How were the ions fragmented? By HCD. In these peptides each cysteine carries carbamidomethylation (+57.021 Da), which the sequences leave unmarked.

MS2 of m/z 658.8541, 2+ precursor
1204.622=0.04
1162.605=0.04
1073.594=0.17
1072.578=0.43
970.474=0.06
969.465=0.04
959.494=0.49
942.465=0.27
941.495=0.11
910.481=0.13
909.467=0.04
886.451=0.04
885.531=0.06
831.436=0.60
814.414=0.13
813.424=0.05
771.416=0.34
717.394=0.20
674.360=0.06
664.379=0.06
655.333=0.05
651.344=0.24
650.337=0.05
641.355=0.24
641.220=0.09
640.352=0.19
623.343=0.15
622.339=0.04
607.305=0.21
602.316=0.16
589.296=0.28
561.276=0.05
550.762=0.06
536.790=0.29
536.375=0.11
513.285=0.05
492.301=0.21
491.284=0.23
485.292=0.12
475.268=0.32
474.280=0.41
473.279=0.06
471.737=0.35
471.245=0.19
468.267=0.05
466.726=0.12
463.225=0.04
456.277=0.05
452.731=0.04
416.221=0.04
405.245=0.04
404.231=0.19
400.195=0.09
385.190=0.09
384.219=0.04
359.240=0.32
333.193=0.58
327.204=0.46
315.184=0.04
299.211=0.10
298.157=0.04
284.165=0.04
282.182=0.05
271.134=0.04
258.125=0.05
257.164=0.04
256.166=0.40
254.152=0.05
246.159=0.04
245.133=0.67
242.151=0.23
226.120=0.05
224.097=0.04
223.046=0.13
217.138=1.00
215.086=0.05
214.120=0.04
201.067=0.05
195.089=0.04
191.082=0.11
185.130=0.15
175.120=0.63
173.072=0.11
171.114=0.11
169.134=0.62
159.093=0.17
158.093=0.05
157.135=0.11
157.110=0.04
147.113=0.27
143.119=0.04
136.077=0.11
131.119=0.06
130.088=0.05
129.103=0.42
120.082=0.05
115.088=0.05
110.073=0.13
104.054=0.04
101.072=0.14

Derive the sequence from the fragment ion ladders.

With a charge of 2+, the precursor at m/z 658.8541 amounts to 1315.694 Da as a neutral molecule.

The y ladder begins at 19.018 (water plus a proton) and is read from the C-terminus:
y1 175.120: +156.102 = R
y2 246.159: +71.039 = A
y3 359.240: +113.081 = L/I
y5 589.296: +230.056 = a gap consistent with D + D
y6 717.394: +128.098 = K
y7 831.436: +114.042 = N
y8 959.494: +128.058 = Q
y9 1072.578: +113.084 = L/I
Going from the last y ion to the whole peptide (MH+): 244.12 = a gap that may be F + P, or L/I + M (this step gives no order)

Sequence with mass gaps: [gap 244.12]LQNK[gap 230.056]LAR. Mass does not tell L from I, so L stands for either.

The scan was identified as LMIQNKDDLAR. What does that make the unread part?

The gap of 244.12 is LM, calculated 244.125.
The gap of 230.056 is DD, calculated 230.054.
Total: 1315.692 Da calculated, 1315.694 Da from the precursor.

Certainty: high, 99%
Fragment annotation: 101.072: imm(Q), 104.054: imm(M), 157.110: y1-18, 158.093: y1-17, 175.120: y1, 217.138: a2, 245.133: b2, 246.159: y2, 359.240: y3, 416.221: y7^2, 468.267: b4-18, 471.245: y8-18^2, 471.737: y8-17^2, 536.790: y9^2, 589.296: y5, 602.316: y10^2, 650.337: prec-17^2, 717.394: y6, 813.424: y7-18, 814.414: y7-17, 831.436: y7, 942.465: y8-17, 959.494: y8, 1072.578: y9